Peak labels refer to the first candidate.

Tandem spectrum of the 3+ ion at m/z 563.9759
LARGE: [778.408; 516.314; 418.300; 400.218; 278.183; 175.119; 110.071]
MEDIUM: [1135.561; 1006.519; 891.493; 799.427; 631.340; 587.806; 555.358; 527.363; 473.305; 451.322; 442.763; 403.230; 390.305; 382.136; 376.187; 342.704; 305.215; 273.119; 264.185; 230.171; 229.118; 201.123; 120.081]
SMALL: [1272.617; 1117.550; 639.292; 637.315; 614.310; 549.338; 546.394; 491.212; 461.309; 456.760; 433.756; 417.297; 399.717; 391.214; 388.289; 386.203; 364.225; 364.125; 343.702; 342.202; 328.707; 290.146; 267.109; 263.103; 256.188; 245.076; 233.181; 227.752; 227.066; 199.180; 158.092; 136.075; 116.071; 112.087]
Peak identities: 175.119 y1 +R | 290.146 y2 +D | 403.230 y3 +I | 516.314 y4 +I | 631.340 y5 +D | 778.408 y6 +F | 891.493 y7 +I | 1006.519 y8 +D | 1135.561 y9 +E | 1272.617 y10 +H | 418.300 b1 +[TMTpro]-I | 555.358 b2 +H | 278.183 b2^2 | 342.704 b3^2 +E | 799.427 b4 +D | 400.218 b4^2 | 456.760 b5^2 +I | 587.806 b7^2 +FD | 158.092 y1-NH3 | 273.119 y2-NH3 | 386.203 y3-NH3 | 614.310 y5-NH3 | 1117.550 y9-H2O | 391.214 b4-H2O^2 | 390.305 a1 | 527.363 a2 | 201.123 internal DI-CO | 227.066 internal ED-H2O | 229.118 internal DI | 245.076 internal ED | 263.103 internal FD | 267.109 internal HE | 342.202 internal DII | 364.125 internal HED-H2O | 376.187 internal DIF | 382.136 internal HED | 491.212 internal DIFD | 110.071 imm. H | 112.087 imm. R-NH3 | 120.081 imm. F | 305.215 whole tag
Likeliest peptide: [TMTpro]-IHEDIFDIIDR
Est. probability: 99%
Mods: a TMTpro tag on the N-terminus
Theoretical neutral mass: 1688.9058 Da
Error: +0.0 ppm
Intensity explained: 86%
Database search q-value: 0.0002
Precursor neutral mass: 1688.906 Da
Stretches of unproven order: none

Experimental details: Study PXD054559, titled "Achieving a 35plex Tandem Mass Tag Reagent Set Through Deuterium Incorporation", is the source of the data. Organism: Homo sapiens. Conditions of this sample: material: cells. Enzyme: trypsin. Tandem mass spectra were obtained by HCD.